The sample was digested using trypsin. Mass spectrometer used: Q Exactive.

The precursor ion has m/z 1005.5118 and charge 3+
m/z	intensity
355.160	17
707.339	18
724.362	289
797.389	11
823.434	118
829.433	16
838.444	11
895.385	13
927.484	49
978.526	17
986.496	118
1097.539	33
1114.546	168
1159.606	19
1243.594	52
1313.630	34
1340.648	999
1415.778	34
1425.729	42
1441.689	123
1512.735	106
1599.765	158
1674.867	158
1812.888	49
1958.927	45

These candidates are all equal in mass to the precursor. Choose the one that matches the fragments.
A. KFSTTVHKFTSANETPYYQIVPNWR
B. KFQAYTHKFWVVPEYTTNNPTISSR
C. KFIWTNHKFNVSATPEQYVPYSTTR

C, that is, KFIWTNHKFNVSATPEQYVPYSTTR.

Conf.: almost certain, 99%
What each peak is: y6 = 724.362 | y7 = 823.434 | y8 = 986.496 | y9 = 1114.546 | y10 = 1243.594 | y11 = 1340.648 | y12 = 1441.689 | y13 = 1512.735 | y14 = 1599.765 | y16 = 1812.888 | y22²⁺ = 1313.630 | b7 = 927.484 | b11 = 1415.778 | b14 = 1674.867 | y6-NH3 = 707.339 | y9-NH3 = 1097.539 | b14-NH3²⁺ = 829.433 | int. PEQ = 355.160